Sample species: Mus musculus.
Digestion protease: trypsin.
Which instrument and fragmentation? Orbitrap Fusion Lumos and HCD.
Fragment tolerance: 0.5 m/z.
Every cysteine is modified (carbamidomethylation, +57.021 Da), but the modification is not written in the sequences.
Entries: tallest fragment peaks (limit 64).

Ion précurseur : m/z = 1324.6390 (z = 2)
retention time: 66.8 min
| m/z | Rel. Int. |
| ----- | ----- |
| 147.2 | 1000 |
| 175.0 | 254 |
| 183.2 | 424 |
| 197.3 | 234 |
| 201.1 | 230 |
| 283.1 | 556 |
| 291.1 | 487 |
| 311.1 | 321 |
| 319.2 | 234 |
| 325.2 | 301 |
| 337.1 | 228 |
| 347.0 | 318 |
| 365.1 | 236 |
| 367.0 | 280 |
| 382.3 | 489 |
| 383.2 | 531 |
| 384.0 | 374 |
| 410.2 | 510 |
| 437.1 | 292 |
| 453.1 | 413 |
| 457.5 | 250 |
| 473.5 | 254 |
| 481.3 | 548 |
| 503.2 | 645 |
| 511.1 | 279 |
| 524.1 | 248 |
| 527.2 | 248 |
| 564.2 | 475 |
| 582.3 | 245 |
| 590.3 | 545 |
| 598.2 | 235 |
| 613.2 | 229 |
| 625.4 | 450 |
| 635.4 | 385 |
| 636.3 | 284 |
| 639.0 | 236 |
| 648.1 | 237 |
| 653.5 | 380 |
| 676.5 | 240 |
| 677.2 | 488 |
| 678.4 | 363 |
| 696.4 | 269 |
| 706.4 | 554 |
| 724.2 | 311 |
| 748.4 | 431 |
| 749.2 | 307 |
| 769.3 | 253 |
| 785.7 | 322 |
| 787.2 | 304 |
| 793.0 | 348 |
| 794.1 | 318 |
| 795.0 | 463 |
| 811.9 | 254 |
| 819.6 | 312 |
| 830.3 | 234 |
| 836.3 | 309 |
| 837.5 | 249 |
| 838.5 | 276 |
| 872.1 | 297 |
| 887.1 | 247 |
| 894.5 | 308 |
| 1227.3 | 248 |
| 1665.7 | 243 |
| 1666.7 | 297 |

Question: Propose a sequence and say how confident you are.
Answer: {"GGPVVATAASTAGGTSPVSSSSAASSPSSGR": "99%"}

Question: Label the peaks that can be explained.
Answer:
  175.0 y1
  319.2 y3
  503.2 y5
  590.3 y6
  677.2 y7
  748.4 y8
  1665.7 y19
  311.1 b4
  410.2 b5
  481.3 b6
  582.3 b7
  653.5 b8
  724.2 b9
  635.4 b8-H2O
  706.4 b9-H2O
  894.5 b11-H2O
  283.1 a4
  696.4 a9
  1666.7 y19 M+1

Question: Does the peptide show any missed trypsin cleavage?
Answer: No missed sites.

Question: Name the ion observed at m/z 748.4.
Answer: The peak at m/z 748.4 comes from y8, that is, the last 8 residues (ASSPSSGR), charge 1+.